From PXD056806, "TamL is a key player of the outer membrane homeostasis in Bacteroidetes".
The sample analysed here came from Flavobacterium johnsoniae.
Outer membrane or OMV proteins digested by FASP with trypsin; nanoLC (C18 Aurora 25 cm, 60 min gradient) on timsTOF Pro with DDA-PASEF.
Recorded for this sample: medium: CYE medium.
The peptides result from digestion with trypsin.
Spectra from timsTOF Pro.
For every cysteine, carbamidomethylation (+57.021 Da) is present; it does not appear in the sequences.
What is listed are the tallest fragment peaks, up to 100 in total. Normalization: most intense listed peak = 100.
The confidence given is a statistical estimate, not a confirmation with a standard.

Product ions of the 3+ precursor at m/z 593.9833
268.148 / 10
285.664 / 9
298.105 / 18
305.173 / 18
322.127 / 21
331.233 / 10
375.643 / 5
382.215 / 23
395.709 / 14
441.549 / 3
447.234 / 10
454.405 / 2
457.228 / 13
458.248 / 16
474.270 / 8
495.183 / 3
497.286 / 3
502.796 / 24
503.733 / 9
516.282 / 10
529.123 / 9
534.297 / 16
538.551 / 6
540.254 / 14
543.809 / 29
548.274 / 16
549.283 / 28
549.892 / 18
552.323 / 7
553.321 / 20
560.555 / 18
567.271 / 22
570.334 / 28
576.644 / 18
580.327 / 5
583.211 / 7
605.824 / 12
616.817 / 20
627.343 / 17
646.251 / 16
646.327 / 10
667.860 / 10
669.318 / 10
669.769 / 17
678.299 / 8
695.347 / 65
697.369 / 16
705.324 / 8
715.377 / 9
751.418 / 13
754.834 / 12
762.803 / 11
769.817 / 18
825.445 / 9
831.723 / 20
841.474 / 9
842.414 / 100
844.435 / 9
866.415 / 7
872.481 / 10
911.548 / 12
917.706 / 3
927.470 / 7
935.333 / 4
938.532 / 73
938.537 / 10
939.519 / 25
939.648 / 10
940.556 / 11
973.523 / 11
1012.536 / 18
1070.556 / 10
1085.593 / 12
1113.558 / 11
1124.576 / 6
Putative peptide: KKDPTPTGLFFTNWK, near certain, 99%
Formula: C85H126N20O22 | Calculated mass: 1778.9356 Da | Error: -4.2 ppm | Explained intensity: 35% | Backbone bonds with an ion: 8 of 14 | Order not shown by the fragments: K1-T5, N13-K15
Peak identities:
447.234: y3
548.274: y4
695.347: y5
842.414: y6
1012.536: y8
1113.558: y9
605.824: y10++
570.334: b5
285.664: b5++
825.445: b8
938.532: b9
1085.593: b10
552.323: b5-H2O
534.297: b10-H2O++
715.377: b13-H2O++
516.282: int PTGLF